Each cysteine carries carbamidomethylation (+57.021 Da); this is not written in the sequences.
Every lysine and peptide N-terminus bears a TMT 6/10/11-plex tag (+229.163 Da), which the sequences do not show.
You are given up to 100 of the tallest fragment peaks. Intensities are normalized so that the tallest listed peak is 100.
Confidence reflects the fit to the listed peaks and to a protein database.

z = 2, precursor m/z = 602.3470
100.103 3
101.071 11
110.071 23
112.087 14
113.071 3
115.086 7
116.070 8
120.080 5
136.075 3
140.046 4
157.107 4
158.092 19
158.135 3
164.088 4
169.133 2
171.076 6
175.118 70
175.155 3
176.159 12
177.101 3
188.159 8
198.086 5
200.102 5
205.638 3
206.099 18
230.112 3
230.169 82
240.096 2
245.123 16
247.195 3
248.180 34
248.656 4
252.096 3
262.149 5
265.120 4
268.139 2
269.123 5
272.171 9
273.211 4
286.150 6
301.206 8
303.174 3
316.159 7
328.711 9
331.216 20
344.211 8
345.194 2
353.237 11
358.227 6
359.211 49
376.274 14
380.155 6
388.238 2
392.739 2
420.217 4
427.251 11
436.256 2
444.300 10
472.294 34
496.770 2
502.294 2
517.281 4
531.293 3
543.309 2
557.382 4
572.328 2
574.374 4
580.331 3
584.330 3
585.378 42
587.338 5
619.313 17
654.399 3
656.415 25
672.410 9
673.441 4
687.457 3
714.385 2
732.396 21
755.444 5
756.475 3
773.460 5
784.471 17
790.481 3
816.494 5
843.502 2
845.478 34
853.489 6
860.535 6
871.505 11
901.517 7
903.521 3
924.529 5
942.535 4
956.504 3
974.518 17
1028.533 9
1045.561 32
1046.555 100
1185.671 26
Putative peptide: EILAQSASR
Assignment confidence: 99%
Mass error: -2.3 ppm | Share of listed intensity explained: 49% | From protein: Peptidase M24 domain-containing protein (NEMVEDRAFT_v1g171629, A7SKM1) | Location: 359-367 | Observed mass: 1202.679 Da | Residues the ladder does not order: none
Peaks accounted for:
* 230.169 = whole tag
* 175.118 = y1
* 359.211 = b1
* 585.378 = b3
* 472.294 = b2
* 845.478 = y8
* 656.415 = b4
* 732.396 = y7
* 331.216 = a1
* 158.092 = y1-17
* 784.471 = b5
* 619.313 = y6
* 245.123 = y2-17
* 112.087 = immonium R-17
* 871.505 = b6
* 101.071 = immonium Q
* 444.300 = a2
* 316.159 = y3-17
* 853.489 = b6-18
* 262.149 = y2
* 924.529 = b7-18
* 157.107 = y1-18
* 557.382 = a3
* 420.217 = y4
* 942.535 = b7
* 756.475 = a5
* 714.385 = y7-18

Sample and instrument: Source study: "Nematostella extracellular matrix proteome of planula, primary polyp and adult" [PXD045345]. Species of origin: Nematostella vectensis. Experimental condition: material: decellularized mesoglea (extracellular matrix). Proteolysis: trypsin. The measurements were made on Q Exactive.